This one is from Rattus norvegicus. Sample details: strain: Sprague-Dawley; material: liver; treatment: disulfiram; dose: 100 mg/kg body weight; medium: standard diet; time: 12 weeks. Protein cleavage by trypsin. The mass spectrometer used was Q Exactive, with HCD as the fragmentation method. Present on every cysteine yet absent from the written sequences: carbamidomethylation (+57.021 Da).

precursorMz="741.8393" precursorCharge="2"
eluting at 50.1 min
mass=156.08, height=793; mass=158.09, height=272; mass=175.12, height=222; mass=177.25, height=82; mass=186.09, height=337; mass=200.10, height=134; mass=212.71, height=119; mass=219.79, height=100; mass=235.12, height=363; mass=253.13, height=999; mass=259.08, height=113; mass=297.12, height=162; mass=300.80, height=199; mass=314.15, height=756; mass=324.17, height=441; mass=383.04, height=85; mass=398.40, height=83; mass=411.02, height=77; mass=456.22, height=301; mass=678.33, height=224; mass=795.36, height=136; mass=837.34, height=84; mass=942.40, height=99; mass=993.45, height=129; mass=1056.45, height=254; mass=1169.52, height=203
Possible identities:
  NAQLNM[Oxidation]EQDVAPH	secure
PTMs: oxidation on M6
Calculated mass: 1481.6569 Da
Share of listed intensity explained: 73%
Source protein: Nicotinamide phosphoribosyltransferase (Nampt, Q80Z29)
Location: 479-491
Organism: Rattus norvegicus
Peak annotations: {"253.13": "y(2)", "156.08": "y(1)", "314.15": "b(3)", "324.17": "y(3)", "235.12": "y(2)-H2O", "186.09": "b(2)", "158.09": "a(2)", "1056.45": "y(9)", "1169.52": "y(10)", "297.12": "b(3)-NH3", "795.36": "y(7)", "200.10": "internal AQ", "942.40": "y(8)"}